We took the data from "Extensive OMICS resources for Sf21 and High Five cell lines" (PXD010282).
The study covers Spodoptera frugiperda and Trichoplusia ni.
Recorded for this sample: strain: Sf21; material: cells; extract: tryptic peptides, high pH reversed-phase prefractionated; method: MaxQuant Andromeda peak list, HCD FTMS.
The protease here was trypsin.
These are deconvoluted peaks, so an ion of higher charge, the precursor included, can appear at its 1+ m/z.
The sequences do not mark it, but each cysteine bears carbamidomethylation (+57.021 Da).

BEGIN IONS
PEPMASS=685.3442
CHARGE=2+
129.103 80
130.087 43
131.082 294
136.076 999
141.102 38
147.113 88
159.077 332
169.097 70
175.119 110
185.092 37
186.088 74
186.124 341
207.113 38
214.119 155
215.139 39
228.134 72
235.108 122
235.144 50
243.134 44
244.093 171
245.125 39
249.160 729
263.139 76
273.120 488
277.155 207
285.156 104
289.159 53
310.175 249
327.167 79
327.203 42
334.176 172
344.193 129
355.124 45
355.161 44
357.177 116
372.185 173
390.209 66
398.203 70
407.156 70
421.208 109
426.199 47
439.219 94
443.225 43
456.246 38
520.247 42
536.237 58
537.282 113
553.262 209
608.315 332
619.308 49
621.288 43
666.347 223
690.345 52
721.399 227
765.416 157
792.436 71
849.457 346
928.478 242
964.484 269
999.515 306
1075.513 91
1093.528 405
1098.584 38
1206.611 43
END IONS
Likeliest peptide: YLEDGAIAFTNR
Conf.: 70%
Other candidates: YLEDGALAFTNR (30%)
Measured neutral mass: 1368.674 Da
Peak identities for the first candidate: imm Y at 136.076; a2 at 249.160; y10 at 1093.528; y8 at 849.457; y5 at 608.315; y9 at 964.484; y6 at 721.399; b2 at 277.155; int DGA at 244.093; int DGAI at 357.177; y4 at 537.282; y1 at 175.119; y10-H2O at 1075.513; y7 at 792.436; y3 at 390.209; y2 at 289.159; int LE at 243.134; y11 at 1206.611; y4-NH3 at 520.247; int LE-CO at 215.139